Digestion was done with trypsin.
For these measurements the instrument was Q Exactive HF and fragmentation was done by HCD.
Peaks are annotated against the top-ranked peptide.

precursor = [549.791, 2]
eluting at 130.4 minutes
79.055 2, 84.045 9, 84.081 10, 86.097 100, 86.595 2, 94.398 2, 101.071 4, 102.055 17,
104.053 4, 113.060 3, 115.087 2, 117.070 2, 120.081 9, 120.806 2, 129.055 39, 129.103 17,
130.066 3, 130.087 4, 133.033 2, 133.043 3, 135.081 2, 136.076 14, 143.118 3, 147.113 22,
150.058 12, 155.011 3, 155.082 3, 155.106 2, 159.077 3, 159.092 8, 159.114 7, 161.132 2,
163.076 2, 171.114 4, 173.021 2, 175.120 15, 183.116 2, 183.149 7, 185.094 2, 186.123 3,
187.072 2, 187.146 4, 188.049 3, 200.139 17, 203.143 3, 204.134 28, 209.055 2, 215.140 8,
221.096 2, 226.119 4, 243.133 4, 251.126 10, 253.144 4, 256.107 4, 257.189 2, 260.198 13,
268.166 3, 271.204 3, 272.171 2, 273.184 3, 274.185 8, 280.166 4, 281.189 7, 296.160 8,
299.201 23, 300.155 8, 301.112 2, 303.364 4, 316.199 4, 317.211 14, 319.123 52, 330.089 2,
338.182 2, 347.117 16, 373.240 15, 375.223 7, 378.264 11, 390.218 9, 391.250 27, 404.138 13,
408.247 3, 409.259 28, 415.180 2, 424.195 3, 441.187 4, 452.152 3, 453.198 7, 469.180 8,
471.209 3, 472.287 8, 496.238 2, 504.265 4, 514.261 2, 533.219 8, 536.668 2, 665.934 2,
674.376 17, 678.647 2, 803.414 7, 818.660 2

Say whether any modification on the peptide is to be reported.
Yes: cyclisation to pyroglutamate on the N-terminus.

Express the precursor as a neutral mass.
By the relation M = (m/z − 1.00728) × 2, M is 1097.567 Da.

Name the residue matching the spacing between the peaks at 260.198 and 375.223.
The gap amounts to 115.025; the matching residue is aspartate (D) at residue mass 115.027.

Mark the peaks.
147.113 is y1 +K; 260.198 is y2 +L; 375.223 is y3 +D; 504.265 is y4 +E; 674.376 is y6 +GL; 803.414 is y7 +E; 296.160 is b3 +[Gln->pyro-Glu]-QAL; 129.103 is y1-H2O; 130.087 is y1-NH3; 84.045 is a1; 155.082 is a2; 268.166 is a3; 300.155 is internal-LEG; 415.180 is internal-GLED; 84.081 is K-NH3 immonium; 86.097 is L/I immonium; 101.071 is Q immonium; 102.055 is E immonium

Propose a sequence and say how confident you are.
[Gln->pyro-Glu]-QALEGLEDLK, very strong

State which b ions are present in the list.
b3.

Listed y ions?
y1, y2, y3, y4, y6 and y7.

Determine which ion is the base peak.
The m/z 86.097 peak is L/I immonium, meaning the immonium ion of leucine or isoleucine.

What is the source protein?
Histidine--tRNA ligase, cytoplasmic (HARS1, A0ABI8AAL7), residues 294 to 303.